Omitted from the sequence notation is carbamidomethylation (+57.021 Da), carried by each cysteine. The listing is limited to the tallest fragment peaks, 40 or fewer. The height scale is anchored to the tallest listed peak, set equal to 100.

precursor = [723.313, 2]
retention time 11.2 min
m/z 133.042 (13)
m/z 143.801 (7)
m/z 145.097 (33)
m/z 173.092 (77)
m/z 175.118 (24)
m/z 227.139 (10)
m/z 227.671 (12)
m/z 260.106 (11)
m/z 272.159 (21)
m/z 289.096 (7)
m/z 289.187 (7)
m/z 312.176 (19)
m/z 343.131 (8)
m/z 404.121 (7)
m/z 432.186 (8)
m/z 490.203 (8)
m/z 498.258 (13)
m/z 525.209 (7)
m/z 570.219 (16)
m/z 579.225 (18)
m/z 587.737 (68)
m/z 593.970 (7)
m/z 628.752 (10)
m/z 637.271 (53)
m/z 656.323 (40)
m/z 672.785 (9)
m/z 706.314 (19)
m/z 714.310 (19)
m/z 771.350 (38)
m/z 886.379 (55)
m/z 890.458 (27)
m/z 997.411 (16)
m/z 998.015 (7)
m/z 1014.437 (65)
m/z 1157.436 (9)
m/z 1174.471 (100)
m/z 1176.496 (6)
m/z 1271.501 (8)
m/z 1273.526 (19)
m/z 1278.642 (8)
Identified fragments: 175.118 y1 +R; 312.176 y2 +H; 498.258 y3 +W; 656.323 y5 +GT; 771.350 y6 +D; 886.379 y7 +D; 1014.437 y8 +Q; 1174.471 y9 +C; 587.737 y9++; 1273.526 y10 +V; 637.271 y10++; 672.785 y11++ +A; 173.092 b2 +TA; 272.159 b3 +V; 432.186 b4 +C; 1271.501 b11; 997.411 y8-NH3; 1157.436 y9-NH3; 579.225 y9-NH3++; 628.752 y10-NH3++; 145.097 a2; 714.310 prec-H2O++; 260.106 int(VC); 289.096 int(CQ); 404.121 int(CQD); 133.042 immonium C(cam)
Proposed sequence: TAVCQDDGTWHR, very strong, 99%
Modifications: only the fixed ones | Elemental formula: C59H88N20O21S | Calculated monoisotopic mass: 1444.6154 Da | Species: Homo sapiens | Measured neutral mass: 1444.611 Da | Specificity: one end was not made by the enzyme

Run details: The material is from Homo sapiens. Sample details: material: colon biopsy tissue; clinical group: severe ulcerative colitis; treatment: none (no infliximab history). Digestion was done with trypsin. These are HCD spectra acquired on Orbitrap Exploris 480.